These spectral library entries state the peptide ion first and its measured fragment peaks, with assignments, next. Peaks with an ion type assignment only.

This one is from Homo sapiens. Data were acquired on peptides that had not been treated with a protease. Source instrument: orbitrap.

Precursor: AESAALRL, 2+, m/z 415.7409
60.045 (3) (immonium S)
86.097 (34) (immonium L/I)
102.056 (27) (immonium E)
131.082 (6) (int SA-CO)
132.102 (4) (y1)
159.077 (4) (int SA)
173.093 (83) (a2)
201.088 (49) (b2)
230.114 (7) (int SAA)
270.110 (3) (b3-H2O)
271.177 (4) (y2-NH3)
288.203 (5) (y2)
401.288 (7) (y3)
472.326 (44) (y4)
543.364 (19) (y5)
630.394 (100) (y6)
Est. probability: 99%

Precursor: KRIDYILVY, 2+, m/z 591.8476
136.076 (100) (immonium Y)
182.081 (25) (y1)
513.314 (24) (b4)
648.382 (7) (a5)
676.378 (36) (b5)
761.467 (70) (a6)
789.462 (62) (b6)
874.552 (69) (a7)
902.546 (59) (b7)
Est. probability: 99%

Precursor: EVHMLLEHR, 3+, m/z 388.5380
110.071 (100) (immonium H)
156.593 (10) (y2^2+)
158.092 (10) (y1-NH3)
175.119 (52) (y1)
201.123 (94) (a2)
229.118 (17) (b2)
312.178 (56) (y2)
348.167 (63) (b3-H2O)
366.177 (31) (b3)
423.210 (17) (y3-H2O)
441.220 (33) (y3)
468.247 (9) (y7^2+)
479.207 (35) (b4-H2O)
497.217 (9) (b4)
554.305 (18) (y4)
592.292 (14) (b5-H2O)
667.387 (22) (y5)
798.428 (25) (y6)
Est. probability: 99%